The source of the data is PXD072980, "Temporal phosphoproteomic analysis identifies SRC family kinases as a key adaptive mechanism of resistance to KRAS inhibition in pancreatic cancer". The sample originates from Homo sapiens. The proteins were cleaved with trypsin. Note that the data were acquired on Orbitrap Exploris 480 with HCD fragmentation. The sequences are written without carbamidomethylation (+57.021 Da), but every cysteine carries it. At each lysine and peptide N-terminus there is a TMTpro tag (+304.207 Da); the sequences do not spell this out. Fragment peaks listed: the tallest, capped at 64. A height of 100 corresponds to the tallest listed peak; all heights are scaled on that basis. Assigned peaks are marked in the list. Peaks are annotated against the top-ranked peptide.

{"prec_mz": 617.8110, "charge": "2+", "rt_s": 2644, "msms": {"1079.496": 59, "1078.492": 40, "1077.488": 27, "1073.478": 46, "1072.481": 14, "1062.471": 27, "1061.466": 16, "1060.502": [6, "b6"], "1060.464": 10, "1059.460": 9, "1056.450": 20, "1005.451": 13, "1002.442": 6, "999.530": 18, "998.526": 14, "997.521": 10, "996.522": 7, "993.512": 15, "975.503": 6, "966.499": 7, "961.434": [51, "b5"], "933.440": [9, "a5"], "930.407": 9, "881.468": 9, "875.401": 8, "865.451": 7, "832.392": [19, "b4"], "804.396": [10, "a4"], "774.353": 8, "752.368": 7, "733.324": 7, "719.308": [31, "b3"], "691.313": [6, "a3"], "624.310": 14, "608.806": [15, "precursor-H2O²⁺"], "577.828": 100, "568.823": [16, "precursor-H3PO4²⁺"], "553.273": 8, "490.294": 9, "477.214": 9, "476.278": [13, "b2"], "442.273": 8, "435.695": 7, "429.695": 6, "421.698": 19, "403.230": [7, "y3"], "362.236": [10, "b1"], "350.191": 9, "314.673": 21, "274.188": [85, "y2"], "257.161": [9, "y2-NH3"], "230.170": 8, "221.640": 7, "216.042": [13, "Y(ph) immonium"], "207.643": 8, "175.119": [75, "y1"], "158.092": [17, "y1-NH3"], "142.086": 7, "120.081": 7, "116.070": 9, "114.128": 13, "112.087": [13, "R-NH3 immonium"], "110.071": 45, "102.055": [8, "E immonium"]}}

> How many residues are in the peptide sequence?
The peptide has 7 residues.

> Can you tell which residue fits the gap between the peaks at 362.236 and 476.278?
Gap 114.042: asparagine (N), residue mass 114.043.

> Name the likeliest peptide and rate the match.
GNY[+79.9663]IEVR
Confidence in the match: high